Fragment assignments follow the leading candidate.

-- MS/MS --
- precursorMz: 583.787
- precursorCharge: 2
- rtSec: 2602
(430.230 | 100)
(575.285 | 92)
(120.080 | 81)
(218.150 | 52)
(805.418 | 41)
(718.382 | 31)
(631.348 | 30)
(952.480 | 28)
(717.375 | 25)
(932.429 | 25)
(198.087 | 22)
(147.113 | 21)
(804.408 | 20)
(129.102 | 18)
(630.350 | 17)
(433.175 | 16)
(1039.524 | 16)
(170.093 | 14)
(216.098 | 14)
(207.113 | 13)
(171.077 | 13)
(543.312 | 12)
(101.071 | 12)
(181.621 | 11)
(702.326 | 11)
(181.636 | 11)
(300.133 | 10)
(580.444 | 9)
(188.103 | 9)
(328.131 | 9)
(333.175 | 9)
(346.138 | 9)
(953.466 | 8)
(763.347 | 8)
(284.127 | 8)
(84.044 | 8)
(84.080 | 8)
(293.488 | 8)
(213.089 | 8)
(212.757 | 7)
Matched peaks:
- 84.044: imm Q-NH3
- 84.080: imm K-NH3
- 101.071: a1
- 120.080: imm F
- 129.102: y1-H2O
- 147.113: y1
- 188.103: a2
- 198.087: b2-H2O
- 213.089: int PD
- 216.098: b2
- 218.150: y2
- 333.175: y3
- 346.138: b3-NH3
- 430.230: y4
- 433.175: b4-NH3
- 543.312: y5
- 630.350: y6
- 717.375: y7
- 804.408: y8
Putative peptide: QSFSSSLPDAK (0.99)
Modifications: none | Elemental formula: C50H79N13O19 | Theoretical neutral mass: 1165.5615 Da | Backbone bonds with an ion: 9 of 10 | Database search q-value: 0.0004 | Precursor neutral mass: 1165.559 Da | Order taken from the database: Q1-S2

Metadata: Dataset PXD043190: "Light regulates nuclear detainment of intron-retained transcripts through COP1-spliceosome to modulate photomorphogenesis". The sample analysed here came from Arabidopsis thaliana. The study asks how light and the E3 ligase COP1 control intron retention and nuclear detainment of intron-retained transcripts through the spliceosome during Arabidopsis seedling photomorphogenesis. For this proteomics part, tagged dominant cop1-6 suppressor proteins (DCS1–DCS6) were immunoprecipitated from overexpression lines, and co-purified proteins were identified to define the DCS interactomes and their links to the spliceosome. Conditions of this sample: genotype: DCS1 overexpression (YFP tag); treatment: immunoprecipitation bait DCS1 (YFP tag). The enzyme used for digestion was trypsin. Fragmentation by HCD; spectra measured on Orbitrap Fusion.